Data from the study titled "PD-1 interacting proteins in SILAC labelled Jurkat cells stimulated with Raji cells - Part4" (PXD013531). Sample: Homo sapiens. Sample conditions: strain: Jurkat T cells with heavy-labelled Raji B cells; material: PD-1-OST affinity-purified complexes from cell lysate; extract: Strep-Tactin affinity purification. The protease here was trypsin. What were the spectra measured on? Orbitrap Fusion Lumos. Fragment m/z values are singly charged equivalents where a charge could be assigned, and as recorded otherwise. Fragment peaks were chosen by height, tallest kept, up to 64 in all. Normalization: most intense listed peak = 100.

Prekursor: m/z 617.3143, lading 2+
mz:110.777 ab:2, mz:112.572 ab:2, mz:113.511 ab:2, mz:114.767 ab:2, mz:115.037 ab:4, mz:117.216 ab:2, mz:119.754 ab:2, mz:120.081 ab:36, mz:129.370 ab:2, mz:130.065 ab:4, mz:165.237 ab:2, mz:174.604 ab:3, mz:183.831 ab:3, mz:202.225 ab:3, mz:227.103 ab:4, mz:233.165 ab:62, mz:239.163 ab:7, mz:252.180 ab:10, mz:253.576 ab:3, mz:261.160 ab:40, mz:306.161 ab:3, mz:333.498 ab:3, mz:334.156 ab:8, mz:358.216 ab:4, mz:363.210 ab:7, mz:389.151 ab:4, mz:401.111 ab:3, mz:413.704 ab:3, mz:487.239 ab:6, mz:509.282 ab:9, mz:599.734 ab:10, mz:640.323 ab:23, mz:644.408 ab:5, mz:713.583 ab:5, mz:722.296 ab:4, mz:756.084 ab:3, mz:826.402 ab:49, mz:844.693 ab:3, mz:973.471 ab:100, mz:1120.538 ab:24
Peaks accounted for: 252.180 y2 +PK[+8.0142], 509.282 y4 +QE, 640.323 y5 +M, 826.402 y6 +W, 413.704 y6^2, 973.471 y7 +F, 487.239 y7^2, 1120.538 y8 +F, 261.160 b2 +LF, 363.210 y3-18, 233.165 a2, 227.103 int. EP, 306.161 int. FW-28, 334.156 int. FW, 389.151 int. MQE, 120.081 immonium F
ID: LFFWMQEPK[+8.0142]
Confidence: 0.99
PTMs: a heavy SILAC label on K9
Chemical formula: C55[13C]6H84N10[15N]2O13S
Theoretical neutral mass: 1232.6144 Da
Backbone bonds with an ion: 6 of 8
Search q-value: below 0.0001
Source protein: Proteasomal ubiquitin receptor ADRM1 (ADRM1, Q16186)
Position in protein: 105-113
Species: Homo sapiens
Precursor neutral mass: 1232.614 Da
Stretches of unproven order: Q6-E7, P8-K9